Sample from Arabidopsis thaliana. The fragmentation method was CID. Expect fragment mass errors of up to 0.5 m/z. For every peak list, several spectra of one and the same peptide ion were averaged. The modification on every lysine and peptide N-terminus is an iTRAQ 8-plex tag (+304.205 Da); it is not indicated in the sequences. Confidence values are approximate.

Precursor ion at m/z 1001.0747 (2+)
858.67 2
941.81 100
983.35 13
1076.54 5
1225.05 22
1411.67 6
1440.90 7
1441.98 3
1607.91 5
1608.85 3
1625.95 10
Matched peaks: 858.67: y9-H2O | 1076.54: y11 | 1440.90: b11 | 1441.98: b11 isotope | 1607.91: y16-H2O | 1625.95: y16
Possible identities: {"APLLIIAEDVTGEALAT": "tentative, 60%"}